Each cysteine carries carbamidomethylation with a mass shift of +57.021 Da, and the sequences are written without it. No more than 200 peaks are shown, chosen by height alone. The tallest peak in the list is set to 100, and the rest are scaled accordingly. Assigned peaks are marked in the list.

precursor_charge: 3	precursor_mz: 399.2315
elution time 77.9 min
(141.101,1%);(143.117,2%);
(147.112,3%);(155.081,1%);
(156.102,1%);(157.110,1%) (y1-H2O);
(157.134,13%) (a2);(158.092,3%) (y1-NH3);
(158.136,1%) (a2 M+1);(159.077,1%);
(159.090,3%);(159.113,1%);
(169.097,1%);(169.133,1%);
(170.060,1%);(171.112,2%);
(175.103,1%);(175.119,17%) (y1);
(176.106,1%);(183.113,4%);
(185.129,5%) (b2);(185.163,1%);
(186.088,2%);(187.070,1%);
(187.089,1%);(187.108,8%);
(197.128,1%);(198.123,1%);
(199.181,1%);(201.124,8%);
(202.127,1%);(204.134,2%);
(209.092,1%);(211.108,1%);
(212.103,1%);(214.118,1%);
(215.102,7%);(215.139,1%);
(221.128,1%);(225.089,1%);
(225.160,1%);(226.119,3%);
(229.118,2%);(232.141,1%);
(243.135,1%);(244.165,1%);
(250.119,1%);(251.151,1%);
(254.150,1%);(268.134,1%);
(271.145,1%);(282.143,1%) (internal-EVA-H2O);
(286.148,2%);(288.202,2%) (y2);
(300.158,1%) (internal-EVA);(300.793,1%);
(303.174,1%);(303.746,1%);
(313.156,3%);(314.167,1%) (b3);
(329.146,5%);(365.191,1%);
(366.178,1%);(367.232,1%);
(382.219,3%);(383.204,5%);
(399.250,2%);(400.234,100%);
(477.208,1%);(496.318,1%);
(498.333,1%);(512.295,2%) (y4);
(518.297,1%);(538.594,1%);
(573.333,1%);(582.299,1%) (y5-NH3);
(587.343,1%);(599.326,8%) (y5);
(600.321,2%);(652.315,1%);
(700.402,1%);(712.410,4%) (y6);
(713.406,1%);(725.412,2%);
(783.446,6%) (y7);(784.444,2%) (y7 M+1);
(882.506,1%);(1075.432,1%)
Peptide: ALEVALSSHLR
Posterior probability: 99%
Other possibilities: none
Error: +0.5 ppm | Share of listed intensity explained: 24% | Backbone bonds with an ion: 8 of 10 | Order taken from the database: A1-L2, S8-H9

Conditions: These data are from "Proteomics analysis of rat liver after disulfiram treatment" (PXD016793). The sample material stems from Rattus norvegicus. Experimental condition: strain: Sprague-Dawley; material: liver; treatment: disulfiram; dose: 100 mg/kg body weight; medium: standard diet; time: 12 weeks. enzyme=trypsin. Fragmentation by HCD; spectra measured on Q Exactive.